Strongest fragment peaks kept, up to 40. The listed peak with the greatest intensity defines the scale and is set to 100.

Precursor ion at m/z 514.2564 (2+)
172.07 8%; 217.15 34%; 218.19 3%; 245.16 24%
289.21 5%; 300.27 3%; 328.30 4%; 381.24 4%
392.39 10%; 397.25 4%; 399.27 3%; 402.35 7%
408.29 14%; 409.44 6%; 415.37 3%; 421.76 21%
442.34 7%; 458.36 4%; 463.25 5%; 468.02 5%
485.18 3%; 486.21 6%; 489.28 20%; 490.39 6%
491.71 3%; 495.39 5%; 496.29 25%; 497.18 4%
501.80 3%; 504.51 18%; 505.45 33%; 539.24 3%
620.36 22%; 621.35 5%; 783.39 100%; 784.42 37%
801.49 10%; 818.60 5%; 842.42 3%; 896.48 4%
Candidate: MIYMSLNR (high, 99%)
Precursor error: -0.8 ppm
Bonds covered: 6 of 7
Precursor neutral mass: 1026.498 Da
Order taken from the database: N7-R8
Peaks accounted for: y2 (289.21), y3 (402.35), y4 (489.28), y5 (620.36), y6 (783.39), y6²⁺ (392.39), y7 (896.48), b2 (245.16), b3 (408.29), b4 (539.24), a2 (217.15), precursor-H2O²⁺ (505.45), y4+i (490.39), y5+i (621.35), y6+i (784.42)

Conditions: The study's record names Bathymodiolus thermophilus and Bathymodiolus azoricus. Sample conditions: material: gill tissue. Proteins were cut into peptides with trypsin. Fragments were measured at unit resolution, so match them within 0.5 m/z.